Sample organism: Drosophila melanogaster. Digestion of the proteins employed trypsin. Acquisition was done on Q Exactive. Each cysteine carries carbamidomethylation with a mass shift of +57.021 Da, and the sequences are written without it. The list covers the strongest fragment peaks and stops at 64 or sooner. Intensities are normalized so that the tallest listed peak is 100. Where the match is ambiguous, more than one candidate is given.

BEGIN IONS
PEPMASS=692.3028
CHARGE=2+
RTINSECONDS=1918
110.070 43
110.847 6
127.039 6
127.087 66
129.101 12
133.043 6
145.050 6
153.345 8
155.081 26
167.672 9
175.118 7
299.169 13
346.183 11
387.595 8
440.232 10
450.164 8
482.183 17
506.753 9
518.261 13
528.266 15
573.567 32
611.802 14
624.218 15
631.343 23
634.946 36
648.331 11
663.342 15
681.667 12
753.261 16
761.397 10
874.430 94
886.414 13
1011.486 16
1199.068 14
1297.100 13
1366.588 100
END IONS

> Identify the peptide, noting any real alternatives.
[Gln->pyro-Glu]-QTCHNELNQTR - 0.90

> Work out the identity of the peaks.
110.070 imm. H; 133.043 imm. C(cam); 175.118 y1; 482.183 b8-NH3(2+); 518.261 y4; 624.218 b5; 631.343 y5; 753.261 b6; 874.430 y7; 1011.486 y8

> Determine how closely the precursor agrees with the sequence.
Calculated m/z: 692.3071; error: -6.3 ppm.

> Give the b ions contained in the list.
b5 and b6.

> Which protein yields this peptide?
Myosin heavy chain, muscle (Mhc, P05661), residues 1221 to 1231 (not unique: other genes encoding it, 1).

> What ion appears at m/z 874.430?
The ion at m/z 874.430 is y7, corresponding to the last 7 residues (NELNQTR), charge 1+.